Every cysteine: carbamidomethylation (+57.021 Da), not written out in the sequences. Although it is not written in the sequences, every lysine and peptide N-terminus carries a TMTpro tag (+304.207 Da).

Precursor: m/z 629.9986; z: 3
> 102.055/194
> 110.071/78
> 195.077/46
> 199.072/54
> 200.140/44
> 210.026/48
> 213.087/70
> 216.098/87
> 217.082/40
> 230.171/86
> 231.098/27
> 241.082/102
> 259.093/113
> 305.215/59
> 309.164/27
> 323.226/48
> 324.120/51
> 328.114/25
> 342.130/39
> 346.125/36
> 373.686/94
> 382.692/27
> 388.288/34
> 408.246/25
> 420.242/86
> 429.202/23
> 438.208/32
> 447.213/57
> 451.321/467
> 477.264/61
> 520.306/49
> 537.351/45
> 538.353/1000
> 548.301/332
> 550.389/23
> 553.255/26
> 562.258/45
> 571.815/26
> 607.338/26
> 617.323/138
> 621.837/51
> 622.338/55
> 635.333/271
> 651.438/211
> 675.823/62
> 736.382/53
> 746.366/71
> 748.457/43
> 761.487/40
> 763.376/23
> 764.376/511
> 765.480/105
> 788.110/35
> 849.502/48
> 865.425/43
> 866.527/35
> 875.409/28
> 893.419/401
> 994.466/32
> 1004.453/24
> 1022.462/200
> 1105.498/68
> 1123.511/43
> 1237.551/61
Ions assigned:
102.055,imm. E
199.072,internal SE-H2O
213.087,internal ET-H2O
216.098,internal TN
217.082,internal SE
231.098,internal ET
241.082,internal EE-H2O
259.093,internal EE
305.215,whole tag
328.114,internal SEE-H2O
346.125,internal SEE
420.242,b(1)
451.321,y(1)
477.264,b(2)
520.306,a(3)
538.353,y(2)
548.301,b(3)
607.338,a(4)
617.323,b(4)-H2O
635.333,b(4)
651.438,y(3)
736.382,a(5)
746.366,b(5)-H2O
748.457,y(4)-NH3
764.376,b(5)
765.480,y(4)
849.502,y(5)-NH3
865.425,a(6)
866.527,y(5)
875.409,b(6)-H2O
893.419,b(6)
994.466,a(7)
1004.453,b(7)-H2O
1022.462,b(7)
1105.498,b(8)-H2O
1123.511,b(8)
1237.551,b(9)
Top hit: DGASEEETNLSK
P(correct): 0.99
Mods: only the fixed ones
Precursor mass error: +1.1 ppm
Cleavages seen: 11 of 11
Protein match: Carboxylesterase 1D (Ces1d, Q8VCT4)
Protein positions: 481-492
Measured neutral mass: 1886.974 Da

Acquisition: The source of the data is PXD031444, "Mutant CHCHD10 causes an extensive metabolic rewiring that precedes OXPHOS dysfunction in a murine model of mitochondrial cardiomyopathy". The sample originates from Mus musculus. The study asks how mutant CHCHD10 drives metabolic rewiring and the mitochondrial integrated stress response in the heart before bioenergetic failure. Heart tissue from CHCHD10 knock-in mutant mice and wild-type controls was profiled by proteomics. Sample details: material: heart. Digestion was done with trypsin. MS instrument: Orbitrap Fusion Lumos | fragmentation: HCD.